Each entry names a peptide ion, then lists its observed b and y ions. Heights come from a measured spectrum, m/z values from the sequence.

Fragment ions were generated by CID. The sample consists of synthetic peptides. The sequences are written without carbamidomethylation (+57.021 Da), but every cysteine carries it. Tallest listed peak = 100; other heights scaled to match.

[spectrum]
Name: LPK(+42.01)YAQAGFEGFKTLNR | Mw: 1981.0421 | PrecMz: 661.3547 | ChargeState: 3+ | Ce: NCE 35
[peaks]
Mz 381.250; h 24; assignment b3
Mz 418.243; h 12; assignment y7^2
Mz 503.294; h 18; assignment y4
Mz 544.313; h 9; assignment b4
Mz 556.298; h 3; assignment y9^2
Mz 584.809; h 15; assignment y10^2
Mz 615.350; h 6; assignment b5
Mz 620.328; h 15; assignment y11^2
Mz 631.389; h 9; assignment y5
Mz 676.338; h 3; assignment b12^2
Mz 684.357; h 9; assignment y12^2
Mz 719.875; h 61; assignment y13^2
Mz 743.409; h 6; assignment b6
Mz 778.457; h 3; assignment y6
Mz 801.407; h 100; assignment y14^2
Mz 814.446; h 3; assignment b7
Mz 835.478; h 12; assignment y7
Mz 871.467; h 6; assignment b8
Mz 886.460; h 67; assignment y15^2
Mz 934.986; h 15; assignment y16^2
Mz 964.521; h 6; assignment y8
Mz 1147.578; h 3; assignment b10

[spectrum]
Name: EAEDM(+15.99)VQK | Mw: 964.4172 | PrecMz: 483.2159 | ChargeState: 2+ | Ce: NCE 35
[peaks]
Mz 147.113; h 100; assignment y1
Mz 201.087; h 9; assignment b2
Mz 261.141; h 2; assignment y4^2
Mz 275.171; h 51; assignment y2
Mz 318.655; h 2; assignment y5^2
Mz 330.130; h 9; assignment b3
Mz 374.240; h 60; assignment y3
Mz 383.176; h 72; assignment y6^2
Mz 418.695; h 5; assignment y7^2
Mz 445.157; h 11; assignment b4
Mz 521.275; h 28; assignment y4
Mz 592.192; h 2; assignment b5
Mz 636.302; h 72; assignment y5
Mz 691.260; h 7; assignment b6
Mz 765.345; h 33; assignment y6
Mz 819.319; h 33; assignment b7

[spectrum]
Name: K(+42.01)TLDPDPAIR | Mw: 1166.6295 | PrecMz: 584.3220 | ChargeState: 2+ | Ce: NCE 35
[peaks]
Mz 175.119; h 3; assignment y1
Mz 272.160; h 21; assignment b2
Mz 288.203; h 1; assignment y2
Mz 385.245; h 16; assignment b3
Mz 456.293; h 66; assignment y4
Mz 499.269; h 1; assignment y9^2
Mz 500.271; h 76; assignment b4
Mz 571.320; h 2; assignment y5
Mz 668.373; h 100; assignment y6
Mz 712.351; h 34; assignment b6
Mz 783.400; h 34; assignment y7
Mz 880.441; h 1; assignment b8
Mz 896.484; h 48; assignment y8
Mz 993.525; h 7; assignment b9
Mz 997.531; h 5; assignment y9

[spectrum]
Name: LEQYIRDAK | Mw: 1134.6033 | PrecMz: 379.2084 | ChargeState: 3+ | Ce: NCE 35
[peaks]
Mz 147.113; h 2; assignment y1
Mz 218.150; h 46; assignment y2
Mz 243.134; h 33; assignment b2
Mz 245.143; h 2; assignment y4^2
Mz 301.685; h 2; assignment y5^2
Mz 333.177; h 2; assignment y3
Mz 371.193; h 13; assignment b3
Mz 402.224; h 2; assignment b6^2
Mz 447.246; h 100; assignment y7^2
Mz 459.738; h 93; assignment b7^2
Mz 489.278; h 2; assignment y4
Mz 495.256; h 3; assignment b8^2
Mz 511.767; h 59; assignment y8^2
Mz 534.256; h 1; assignment b4
Mz 602.362; h 1; assignment y5

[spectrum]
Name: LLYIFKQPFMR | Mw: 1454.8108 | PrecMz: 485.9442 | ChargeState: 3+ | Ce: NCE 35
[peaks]
Mz 227.175; h 10; assignment b2
Mz 275.644; h 3; assignment y4^2
Mz 390.239; h 4; assignment b3
Mz 403.721; h 1; assignment y6^2
Mz 453.776; h 5; assignment b7^2
Mz 477.255; h 16; assignment y7^2
Mz 503.323; h 2; assignment b4
Mz 533.797; h 8; assignment y8^2
Mz 550.281; h 9; assignment y4
Mz 615.329; h 100; assignment y9^2
Mz 671.871; h 3; assignment y10^2
Mz 678.339; h 1; assignment y5
Mz 778.486; h 3; assignment b6
Mz 906.545; h 1; assignment b7

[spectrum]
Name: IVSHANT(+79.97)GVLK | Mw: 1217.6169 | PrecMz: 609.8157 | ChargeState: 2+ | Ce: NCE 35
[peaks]
Mz 213.160; h 4; assignment b2
Mz 260.197; h 9; assignment y2
Mz 300.192; h 2; assignment b3
Mz 356.175; h 1; assignment y6^2
Mz 359.265; h 1; assignment y3
Mz 391.694; h 2; assignment y7^2
Mz 402.176; h 2; assignment b7^2
Mz 416.287; h 24; assignment y4
Mz 430.687; h 1; assignment b8^2
Mz 437.251; h 6; assignment b4
Mz 460.223; h 18; assignment y8^2
Mz 480.221; h 3; assignment b9^2
Mz 503.740; h 100; assignment y9^2
Mz 508.288; h 7; assignment b5
Mz 536.763; h 7; assignment b10^2
Mz 553.274; h 16; assignment y10^2
Mz 597.301; h 3; assignment y5
Mz 622.331; h 4; assignment b6
Mz 711.344; h 7; assignment y6
Mz 782.381; h 15; assignment y7
Mz 803.345; h 3; assignment b7
Mz 860.366; h 1; assignment b8
Mz 919.440; h 5; assignment y8
Mz 959.435; h 14; assignment b9
Mz 1006.472; h 19; assignment y9
Mz 1072.519; h 10; assignment b10

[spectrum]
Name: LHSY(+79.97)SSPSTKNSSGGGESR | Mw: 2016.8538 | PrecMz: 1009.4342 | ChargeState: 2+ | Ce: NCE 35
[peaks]
Mz 391.194; h 2; assignment y3
Mz 448.215; h 5; assignment y4
Mz 505.237; h 9; assignment y5
Mz 562.258; h 7; assignment y6
Mz 581.212; h 11; assignment b4
Mz 583.773; h 1; assignment y12^2
Mz 632.300; h 7; assignment y13^2
Mz 649.290; h 29; assignment y7
Mz 668.244; h 7; assignment b5
Mz 675.816; h 18; assignment y14^2
Mz 685.293; h 1; assignment b12^2
Mz 719.332; h 18; assignment y15^2
Mz 736.322; h 31; assignment y8
Mz 755.276; h 16; assignment b6
Mz 814.341; h 3; assignment b16^2
Mz 840.847; h 3; assignment y16^2
Mz 850.365; h 66; assignment y9
Mz 852.329; h 1; assignment b7
Mz 878.862; h 10; assignment b17^2
Mz 884.363; h 98; assignment y17^2
Mz 922.378; h 5; assignment b18^2
Mz 939.361; h 10; assignment b8
Mz 952.892; h 46; assignment y18^2
Mz 978.460; h 15; assignment y10
Mz 1079.508; h 20; assignment y11
Mz 1166.540; h 9; assignment y12
Mz 1168.503; h 22; assignment b10
Mz 1263.592; h 100; assignment y13
Mz 1282.546; h 7; assignment b11
Mz 1350.624; h 32; assignment y14
Mz 1369.578; h 7; assignment b12
Mz 1437.656; h 25; assignment y15
Mz 1456.610; h 2; assignment b13
Mz 1513.632; h 2; assignment b14
Mz 1570.653; h 3; assignment b15
Mz 1627.675; h 2; assignment b16
Mz 1680.686; h 15; assignment y16
Mz 1756.717; h 24; assignment b17
Mz 1767.718; h 10; assignment y17
Mz 1843.749; h 4; assignment b18